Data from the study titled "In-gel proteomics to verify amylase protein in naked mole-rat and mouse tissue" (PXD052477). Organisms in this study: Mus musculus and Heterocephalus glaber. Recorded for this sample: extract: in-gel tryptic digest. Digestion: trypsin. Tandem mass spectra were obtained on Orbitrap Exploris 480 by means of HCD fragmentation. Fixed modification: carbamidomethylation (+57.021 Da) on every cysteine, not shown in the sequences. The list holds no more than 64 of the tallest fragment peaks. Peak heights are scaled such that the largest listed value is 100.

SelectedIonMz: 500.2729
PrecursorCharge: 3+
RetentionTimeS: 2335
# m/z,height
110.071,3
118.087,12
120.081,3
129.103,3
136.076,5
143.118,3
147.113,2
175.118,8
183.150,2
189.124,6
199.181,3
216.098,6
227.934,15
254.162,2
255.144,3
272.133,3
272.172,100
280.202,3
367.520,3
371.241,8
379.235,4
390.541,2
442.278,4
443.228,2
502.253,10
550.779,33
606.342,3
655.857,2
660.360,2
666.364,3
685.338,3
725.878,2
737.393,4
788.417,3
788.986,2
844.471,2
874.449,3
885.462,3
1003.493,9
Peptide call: SQLSHLAHEPPLAV
Confidence in the match: 99%
PTMs: none; Calculated monoisotopic mass: 1497.7940 Da; Precursor mass error: +1.9 ppm; Intensity explained: 33%; Cleavages seen: 8 of 13; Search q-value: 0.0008; Source protein: Bile salt export pump (Abcb11, A0AAX6R0R1); Position in protein: 702-715; Measured neutral mass: 1497.797 Da; Residues whose order the peaks leave open: S1-Q2, L3-L6, P11-L12
What each peak is:
110.07	Imm-H
118.09	y1
189.12	y2
216.10	b2
379.24	int. PPLA
502.25	b9²⁺
550.78	b10²⁺
655.86	b12²⁺
666.36	b6
737.39	b7
874.45	b8
1003.49	b9